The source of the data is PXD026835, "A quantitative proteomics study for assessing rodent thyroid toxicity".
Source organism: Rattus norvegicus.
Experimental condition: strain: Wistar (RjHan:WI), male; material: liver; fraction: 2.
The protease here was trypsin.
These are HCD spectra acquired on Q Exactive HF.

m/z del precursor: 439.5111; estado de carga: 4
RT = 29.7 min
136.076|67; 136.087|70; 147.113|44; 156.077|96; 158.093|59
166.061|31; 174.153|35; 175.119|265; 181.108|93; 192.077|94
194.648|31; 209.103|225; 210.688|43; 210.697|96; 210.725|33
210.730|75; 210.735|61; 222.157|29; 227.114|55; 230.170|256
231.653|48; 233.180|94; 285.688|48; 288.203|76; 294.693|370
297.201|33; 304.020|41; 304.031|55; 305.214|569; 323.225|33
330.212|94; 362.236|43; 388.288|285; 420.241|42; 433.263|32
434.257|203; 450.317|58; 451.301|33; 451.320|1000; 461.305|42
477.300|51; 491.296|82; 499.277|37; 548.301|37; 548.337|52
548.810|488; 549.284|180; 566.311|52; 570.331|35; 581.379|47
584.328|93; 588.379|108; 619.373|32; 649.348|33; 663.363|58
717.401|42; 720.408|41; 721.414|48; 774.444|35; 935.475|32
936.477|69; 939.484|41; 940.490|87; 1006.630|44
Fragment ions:
451.320 y1 +K(tmtpro)
588.379 y2 +H
294.693 y2^2
330.212 y3^2 +A
774.444 y4 +D
434.257 b1 +(tmtpro)-E
549.284 b2 +D
491.296 b3^2 +K(tmtpro)
548.810 b4^2 +D
584.328 b5^2 +A
619.373 int(K(tmtpro)DA)
663.363 int(DK(tmtpro)D)
305.214 cleaved tag
Candidate peptides:
* (tmtpro)-EDK(tmtpro)DAHK(tmtpro)	confident
Formula: C58[13C]21H130N14[15N]6O23
Precursor mass error: +0.5 ppm
Cleavages seen: 6 of 6
Precursor neutral mass: 1754.015 Da
Residues the ladder does not order: none